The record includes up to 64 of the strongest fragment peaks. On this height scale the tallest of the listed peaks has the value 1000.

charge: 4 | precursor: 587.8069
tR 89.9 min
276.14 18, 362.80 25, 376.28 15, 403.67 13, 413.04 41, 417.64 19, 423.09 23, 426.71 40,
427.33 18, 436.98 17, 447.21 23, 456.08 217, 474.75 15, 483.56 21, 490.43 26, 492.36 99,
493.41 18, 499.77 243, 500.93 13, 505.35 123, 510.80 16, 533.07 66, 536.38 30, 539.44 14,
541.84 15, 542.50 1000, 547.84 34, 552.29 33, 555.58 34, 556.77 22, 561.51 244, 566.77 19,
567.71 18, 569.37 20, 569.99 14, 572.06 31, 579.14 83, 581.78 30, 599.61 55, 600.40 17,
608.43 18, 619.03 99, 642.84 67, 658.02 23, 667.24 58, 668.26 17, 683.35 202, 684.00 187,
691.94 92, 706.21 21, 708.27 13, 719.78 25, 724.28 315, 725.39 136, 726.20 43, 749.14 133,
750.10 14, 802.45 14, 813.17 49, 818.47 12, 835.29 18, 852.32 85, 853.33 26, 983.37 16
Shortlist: {"[TMT6plex]-K[TMT6plex]IHGGSVVEMQGDEM[Oxidation]TR": 0.99}
Mods: a TMT 6/10/11-plex tag on the N-terminus, a TMT 6/10/11-plex tag on K1 and oxidation on M15
Chemical formula: C92[13C]8H168N26[15N]2O32S2
Monoisotopic mass: 2347.2030 Da
Share of listed intensity explained: 71%
Backbone bonds with an ion: 9 of 16
From protein: Isocitrate dehydrogenase [NADP] cytoplasmic (Idh1, P41562)
Observed mass: 2347.198 Da
Stretches of unproven order: K1-V7, T16-R17
Ions assigned: y3 423.09; y4 552.29; y5 667.24; y6 724.28; y6++ 362.80; y7 852.32; y7++ 426.71; y8++ 492.36; b7++ 569.37; b8++ 619.03; b9++ 683.35; b9+++ 456.08; b10++ 749.14; b10+++ 499.77; b11++ 813.17; b11+++ 542.50; b12+++ 561.51; b15+++ 691.94; y6-H2O 706.21; y5 M+1 668.26; y6 M+1 725.39; y7 M+1 853.33

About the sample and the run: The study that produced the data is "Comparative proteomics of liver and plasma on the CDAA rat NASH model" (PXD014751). Species sampled: Rattus norvegicus. Conditions of this sample: strain: Han Wistar (RjHan:WI); time: 12 weeks on diet; diet: CDAA and CSAA animals mixed in one TMT plex. Digest: trypsin. Instrument used: Orbitrap Fusion Lumos. Fragmentation used: CID. Fragments were measured at unit resolution, so match them within 0.5 m/z.